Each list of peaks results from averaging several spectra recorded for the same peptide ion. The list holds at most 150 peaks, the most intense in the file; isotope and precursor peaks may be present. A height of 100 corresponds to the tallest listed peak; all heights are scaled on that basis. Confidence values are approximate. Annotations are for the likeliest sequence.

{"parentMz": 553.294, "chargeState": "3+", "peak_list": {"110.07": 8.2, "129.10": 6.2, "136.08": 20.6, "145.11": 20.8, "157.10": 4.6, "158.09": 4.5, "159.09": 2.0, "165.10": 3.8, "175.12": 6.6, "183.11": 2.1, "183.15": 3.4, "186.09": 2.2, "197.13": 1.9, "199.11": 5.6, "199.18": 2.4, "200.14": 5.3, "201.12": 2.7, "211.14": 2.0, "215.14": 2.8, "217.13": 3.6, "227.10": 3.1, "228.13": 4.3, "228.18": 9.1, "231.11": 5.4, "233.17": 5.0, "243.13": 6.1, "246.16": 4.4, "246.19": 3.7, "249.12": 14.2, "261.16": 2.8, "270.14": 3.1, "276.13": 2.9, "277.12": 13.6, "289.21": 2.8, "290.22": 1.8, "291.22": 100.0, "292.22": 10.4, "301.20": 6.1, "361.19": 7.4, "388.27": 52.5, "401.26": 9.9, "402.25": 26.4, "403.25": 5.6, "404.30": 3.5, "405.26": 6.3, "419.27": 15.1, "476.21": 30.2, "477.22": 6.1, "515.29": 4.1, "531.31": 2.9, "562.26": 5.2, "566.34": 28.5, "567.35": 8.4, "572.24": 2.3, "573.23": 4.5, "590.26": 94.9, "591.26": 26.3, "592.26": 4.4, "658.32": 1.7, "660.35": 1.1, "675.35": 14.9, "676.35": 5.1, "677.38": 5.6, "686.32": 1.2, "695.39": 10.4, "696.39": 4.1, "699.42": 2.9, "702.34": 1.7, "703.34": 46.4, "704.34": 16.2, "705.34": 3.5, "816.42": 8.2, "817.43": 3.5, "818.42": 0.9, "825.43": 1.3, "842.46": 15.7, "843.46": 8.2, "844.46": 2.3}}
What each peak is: 291.22 y1 +K[+144.1021], 419.27 y2 +Q, 566.34 y3 +F, 695.39 y4 +E, 842.46 y5 +F, 246.16 b1 +[+144.1021]-T, 361.19 b2 +D, 476.21 b3 +D, 590.26 b4 +N, 703.34 b5 +I, 816.42 b6 +I, 401.26 y2-18, 402.25 y2-17, 677.38 y4-18, 825.43 y5-17, 572.24 b4-18, 573.23 b4-17, 686.32 b5-17, 562.26 a4, 675.35 a5, 200.14 int(NI-28), 228.13 int(NI), 233.17 int(IF-28), 249.12 int(FE-28), 261.16 int(IF), 276.13 int(FQ), 277.12 int(FE), 145.11 intact tag, 292.22 y1 isotope, 403.25 y2-17 isotope, 477.22 b3 isotope, 567.35 y3 isotope, 591.26 b4 isotope, 592.26 b4 2nd isotope, 676.35 a5 isotope, 696.39 y4 isotope, 704.34 b5 isotope, 705.34 b5 2nd isotope, 817.43 b6 isotope, 818.42 b6 2nd isotope, 843.46 y5 isotope, 844.46 y5 2nd isotope
Hits:
1. [+144.1021]-TDDNIIFEFQK[+144.1021] | confident
Elemental formula: C70[13C]6H116N16[15N]2O23; Share of listed intensity explained: 75%; Residues whose order the peaks leave open: none

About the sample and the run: Sample: Plasmodium falciparum. Precursors were fragmented using HCD.